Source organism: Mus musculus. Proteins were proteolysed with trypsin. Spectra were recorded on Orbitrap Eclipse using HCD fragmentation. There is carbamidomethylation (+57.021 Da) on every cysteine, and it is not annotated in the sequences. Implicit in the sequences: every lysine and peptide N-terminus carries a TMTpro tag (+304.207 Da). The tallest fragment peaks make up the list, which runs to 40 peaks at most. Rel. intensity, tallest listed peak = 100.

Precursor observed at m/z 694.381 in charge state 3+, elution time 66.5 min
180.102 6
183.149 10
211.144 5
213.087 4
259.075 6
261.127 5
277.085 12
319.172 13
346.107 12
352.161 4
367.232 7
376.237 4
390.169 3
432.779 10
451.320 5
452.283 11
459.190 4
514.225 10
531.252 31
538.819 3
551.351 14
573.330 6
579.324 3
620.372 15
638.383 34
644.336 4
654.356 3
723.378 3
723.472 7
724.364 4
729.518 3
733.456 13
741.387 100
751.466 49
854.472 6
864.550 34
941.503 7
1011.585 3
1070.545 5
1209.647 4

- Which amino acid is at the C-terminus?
  Serine, written S.

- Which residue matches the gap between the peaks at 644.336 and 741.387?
  Observed 97.051, residue mass 97.053, matched to proline (P).

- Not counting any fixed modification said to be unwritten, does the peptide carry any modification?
  Yes, namely oxidation on M6.

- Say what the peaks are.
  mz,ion
183.149,IP-CO internal
211.144,IP internal
213.087,PD internal
259.075,M[+15.9949]E-H2O internal
261.127,LM[+15.9949] internal
277.085,M[+15.9949]E internal
319.172,y(3)+
390.169,LM[+15.9949]E internal
452.283,b(1)+
514.225,y(5)-NH3+
531.252,y(5)+
551.351,b(2)+
579.324,PLPDR internal
620.372,b(3)-H2O+
638.383,b(3)+
644.336,y(6)+
723.378,y(7)-H2O+
723.472,a(4)+
724.364,y(7)-NH3+
733.456,b(4)-H2O+
741.387,y(7)+
751.466,b(4)+
854.472,y(8)+
864.550,b(5)+
941.503,y(9)+
1011.585,b(6)+
1070.545,y(10)+
1209.647,b(8)-H2O+

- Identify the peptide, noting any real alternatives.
  FVSILM[+15.9949]ESIPLPDRGS - 99%

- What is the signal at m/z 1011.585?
  The ion b(6)+ gives the peak at m/z 1011.585; it corresponds to the first 6 residues (FVSILM), charge 1+.